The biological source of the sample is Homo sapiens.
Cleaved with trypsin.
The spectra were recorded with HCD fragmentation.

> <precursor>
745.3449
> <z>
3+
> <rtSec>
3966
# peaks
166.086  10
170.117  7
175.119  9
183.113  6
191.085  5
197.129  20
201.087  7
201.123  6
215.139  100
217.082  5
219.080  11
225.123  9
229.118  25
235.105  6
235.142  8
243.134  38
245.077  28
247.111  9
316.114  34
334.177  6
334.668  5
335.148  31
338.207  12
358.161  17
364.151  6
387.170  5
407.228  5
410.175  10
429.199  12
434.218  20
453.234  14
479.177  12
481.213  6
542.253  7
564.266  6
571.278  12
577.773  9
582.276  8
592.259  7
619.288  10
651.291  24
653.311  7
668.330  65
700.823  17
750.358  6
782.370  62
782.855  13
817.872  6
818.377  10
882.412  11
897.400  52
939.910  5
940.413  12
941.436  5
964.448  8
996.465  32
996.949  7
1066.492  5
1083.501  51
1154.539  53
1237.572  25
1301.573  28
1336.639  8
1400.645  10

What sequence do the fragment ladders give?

Converting the precursor at m/z 745.3449 (3+) to neutral mass gives 2233.013 Da.

y ladder, read from the C-terminal end, beginning with water plus a proton (19.018):
y1 175.119: +156.101 = R
y2 335.148: +160.029 = C(+57.02)
y3 434.218: +99.070 = V
y4 571.278: +137.060 = H
y5 668.330: +97.052 = P
y6 782.370: +114.040 = N
y7 897.400: +115.030 = D
y8 996.465: +99.065 = V
y9 1083.501: +87.036 = S
y10 1154.539: +71.038 = A
y11 1301.573: +147.034 = M(+15.99)
y12 1400.645: +99.072 = V
Mass difference, last y ion to MH+: 833.38 = an unassigned stretch

From these steps alone: (833.38 Da)VM(ox)ASVDNPHVC(cam)R.

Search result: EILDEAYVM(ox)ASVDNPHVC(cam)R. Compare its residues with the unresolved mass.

The gap of 833.38 is EILDEAY, calculated 833.381.
Total: 2233.014 Da calculated, 2233.013 Da from the precursor.

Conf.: high, 99%
Labelled peaks:
ion	m/z
y1	175.119
y2	335.148
y3	434.218
y4	571.278
y5	668.330
y5^2	334.668
y6	782.370
y7	897.400
y8	996.465
y9	1083.501
y9^2	542.253
y10	1154.539
y10^2	577.773
y11	1301.573
y11^2	651.291
y12	1400.645
y12^2	700.823
y14^2	817.872
y16^2	939.910
b2	243.134
y11-64	1237.572
y11-64^2	619.288
y12-64	1336.639
b2-18	225.123
b3-18	338.207
b4-18	453.234
b5-18	582.276
b6-18	653.311
b17-18^2	941.436
a2	215.139
internal M(ox)A-28	191.085
internal EA	201.087
internal LD-28	201.123
internal DE-28	217.082
internal M(ox)A	219.080
internal LD	229.118
internal DE	245.077
internal VM(ox)	247.111
internal DEA	316.114
internal AYV	334.177
internal LDE	358.161
internal EAY	364.151
internal YVM(ox)	410.175
internal LDEA	429.199
internal DEAY	479.177
internal AYVM(ox)	481.213
y14^2 isotope	818.377